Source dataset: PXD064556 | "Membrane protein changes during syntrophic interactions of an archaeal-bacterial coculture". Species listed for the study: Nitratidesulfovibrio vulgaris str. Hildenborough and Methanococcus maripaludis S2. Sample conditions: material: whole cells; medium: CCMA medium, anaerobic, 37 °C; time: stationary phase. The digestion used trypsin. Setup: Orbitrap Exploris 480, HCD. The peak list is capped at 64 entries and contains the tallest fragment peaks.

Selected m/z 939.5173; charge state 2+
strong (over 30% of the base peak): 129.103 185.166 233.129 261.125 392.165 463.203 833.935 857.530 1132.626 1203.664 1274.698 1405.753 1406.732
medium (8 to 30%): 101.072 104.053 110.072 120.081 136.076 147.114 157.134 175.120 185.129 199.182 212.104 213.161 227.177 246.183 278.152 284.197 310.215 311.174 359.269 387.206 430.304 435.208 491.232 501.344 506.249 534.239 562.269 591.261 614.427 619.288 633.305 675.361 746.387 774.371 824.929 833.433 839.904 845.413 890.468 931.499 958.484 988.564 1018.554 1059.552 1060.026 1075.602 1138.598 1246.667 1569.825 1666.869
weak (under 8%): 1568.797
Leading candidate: VLPYMAAGSMGWLAALVK
ID confidence: 0.90
Modifications: none; Molecular formula: C88H140N20O21S2; Monoisotopic mass: 1876.9943 Da; Precursor mass error: +13.7 ppm; Bonds covered: 15 of 17; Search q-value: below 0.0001; Protein: Formate transporter (fdhC, Q6LXP8); Position in protein: 160-177; Taxon: Methanococcus maripaludis; Measured neutral mass: 1877.020 Da; Order not shown by the fragments: V1-L2, G11-W12
Fragment ions:
m/z 104.05: immonium M
m/z 129.10: y1-H2O
m/z 136.08: immonium Y
m/z 147.11: y1
m/z 157.13: int LA-CO
m/z 185.13: int LA
m/z 185.17: a2
m/z 213.16: b2
m/z 233.13: int PY-CO
m/z 246.18: y2
m/z 261.13: int PY
m/z 284.20: int ALV
m/z 310.22: b3
m/z 359.27: y3
m/z 392.17: int PYM
m/z 430.30: y4
m/z 463.20: int PYMA
m/z 501.34: y5
m/z 534.24: int PYMAA
m/z 591.26: int PYMAAG
m/z 614.43: y6
m/z 675.36: b6
m/z 833.43: y16 2+
m/z 833.94: y16 2+ 13C
m/z 857.53: y8
m/z 988.56: y9
m/z 1075.60: y10
m/z 1132.63: y11
m/z 1203.66: y12
m/z 1274.70: y13
m/z 1405.75: y14
m/z 1568.80: y15